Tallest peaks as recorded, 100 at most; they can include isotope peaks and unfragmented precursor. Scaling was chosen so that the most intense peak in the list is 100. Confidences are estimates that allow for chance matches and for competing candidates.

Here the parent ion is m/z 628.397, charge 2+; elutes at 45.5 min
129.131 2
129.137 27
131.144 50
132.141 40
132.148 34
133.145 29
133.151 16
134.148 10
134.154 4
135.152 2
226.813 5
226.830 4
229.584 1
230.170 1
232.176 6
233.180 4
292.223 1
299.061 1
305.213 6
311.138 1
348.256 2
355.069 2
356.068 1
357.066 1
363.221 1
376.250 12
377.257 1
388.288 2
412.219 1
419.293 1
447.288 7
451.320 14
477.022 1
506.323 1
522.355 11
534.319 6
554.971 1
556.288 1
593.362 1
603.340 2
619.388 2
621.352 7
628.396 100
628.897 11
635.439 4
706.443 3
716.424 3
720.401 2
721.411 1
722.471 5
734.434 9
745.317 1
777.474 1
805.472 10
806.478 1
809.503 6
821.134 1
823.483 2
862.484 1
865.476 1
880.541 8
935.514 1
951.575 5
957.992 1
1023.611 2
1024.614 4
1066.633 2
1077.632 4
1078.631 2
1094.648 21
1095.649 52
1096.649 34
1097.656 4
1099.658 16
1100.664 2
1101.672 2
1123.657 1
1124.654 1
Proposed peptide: [TMTpro]-AASSLAK[TMTpro] - 99%
Mods: a TMTpro tag on the N-terminus and a TMTpro tag on K7 | Molecular formula: C43[13C]14H100N10[15N]4O16 | Share of listed intensity explained: 69% | Bonds covered: 6 of 6 | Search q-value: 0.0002 | Observed mass: 1254.779 Da | Residues the ladder does not order: none
Ions assigned:
451.320: y1+
522.355: y2+
635.439: y3+
722.471: y4+
809.503: y5+
880.541: y6+
376.250: b1+
447.288: b2+
534.319: b3+
621.352: b4+
734.434: b5+
805.472: b6+
603.340: b4-H2O+
716.424: b5-H2O+
348.256: a1+
419.293: a2+
506.323: a3+
706.443: a5+
777.474: a6+
619.388: prec-H2O++
628.396: prec++
305.213: whole tag
129.131: tag reporter
129.137: tag reporter
131.144: tag reporter
132.141: tag reporter
132.148: tag reporter
133.145: tag reporter
133.151: tag reporter
134.148: tag reporter
134.154: tag reporter
135.152: tag reporter
377.257: b1+ isotope
628.897: prec++ isotope
806.478: b6+ isotope

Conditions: Peptides were produced with trypsin as the protease. Source instrument: Orbitrap Fusion Lumos.